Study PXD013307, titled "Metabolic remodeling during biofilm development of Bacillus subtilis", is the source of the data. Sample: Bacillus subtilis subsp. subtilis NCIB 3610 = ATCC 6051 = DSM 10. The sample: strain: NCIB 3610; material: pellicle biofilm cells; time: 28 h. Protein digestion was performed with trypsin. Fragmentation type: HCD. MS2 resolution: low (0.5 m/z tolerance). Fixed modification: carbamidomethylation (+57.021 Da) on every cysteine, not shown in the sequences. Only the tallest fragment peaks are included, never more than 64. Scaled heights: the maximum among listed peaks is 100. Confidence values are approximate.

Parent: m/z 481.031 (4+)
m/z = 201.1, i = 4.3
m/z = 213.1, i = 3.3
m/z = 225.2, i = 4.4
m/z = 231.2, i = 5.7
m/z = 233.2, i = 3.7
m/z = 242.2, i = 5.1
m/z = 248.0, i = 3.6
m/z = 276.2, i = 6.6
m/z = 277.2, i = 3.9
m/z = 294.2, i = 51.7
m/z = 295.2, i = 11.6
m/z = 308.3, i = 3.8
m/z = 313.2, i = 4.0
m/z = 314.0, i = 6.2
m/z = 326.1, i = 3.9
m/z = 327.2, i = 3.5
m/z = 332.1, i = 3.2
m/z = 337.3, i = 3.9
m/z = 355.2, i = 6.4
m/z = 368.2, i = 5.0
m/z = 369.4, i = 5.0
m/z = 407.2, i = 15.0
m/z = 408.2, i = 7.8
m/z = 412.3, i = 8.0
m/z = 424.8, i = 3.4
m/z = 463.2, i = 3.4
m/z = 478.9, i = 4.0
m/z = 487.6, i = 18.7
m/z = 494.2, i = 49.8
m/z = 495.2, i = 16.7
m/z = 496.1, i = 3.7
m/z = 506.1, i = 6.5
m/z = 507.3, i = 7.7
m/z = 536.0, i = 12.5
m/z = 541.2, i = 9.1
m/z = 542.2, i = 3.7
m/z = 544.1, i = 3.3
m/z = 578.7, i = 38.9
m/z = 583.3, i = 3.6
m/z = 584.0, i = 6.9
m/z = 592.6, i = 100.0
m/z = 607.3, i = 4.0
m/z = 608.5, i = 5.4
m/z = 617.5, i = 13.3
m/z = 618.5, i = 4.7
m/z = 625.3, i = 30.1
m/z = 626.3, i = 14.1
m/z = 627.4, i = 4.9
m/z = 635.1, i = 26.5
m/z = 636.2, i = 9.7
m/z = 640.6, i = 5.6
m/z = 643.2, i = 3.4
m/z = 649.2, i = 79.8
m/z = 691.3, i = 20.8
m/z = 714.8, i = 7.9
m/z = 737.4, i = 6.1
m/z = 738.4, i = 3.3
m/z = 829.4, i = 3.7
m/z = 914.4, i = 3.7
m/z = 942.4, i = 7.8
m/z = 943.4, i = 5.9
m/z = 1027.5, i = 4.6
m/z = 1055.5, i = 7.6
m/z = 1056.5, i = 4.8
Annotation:
242.2 b(2)
294.2 y(2)
337.3 b(3)-H2O
355.2 b(3)
407.2 y(3)
412.3 b(4)
487.6 b(8)++
494.2 y(4)
495.2 y(4) iso1
536.0 b(9)++
541.2 b(5)
542.2 b(5) iso1
592.6 b(10)++ or b(15)+++
607.3 y(5)-H2O
617.5 y(10)++
625.3 y(5)
626.3 y(5) iso1
649.2 b(11)++
691.3 y(11)++
Putative peptide: KLLGEFERPLLMSIFK (99%)
Chemical formula: C91H149N21O22S
Backbone bonds with an ion: 11 of 15
Protein match: 2,3-diketo-5-methylthiopentyl-1-phosphate enolase (mtnW, O31666)
Protein positions: 126-141
Protein's organism: Bacillus subtilis
Observed mass: 1920.095 Da
Stretches of unproven order: K1-L2, E7-R8, F15-K16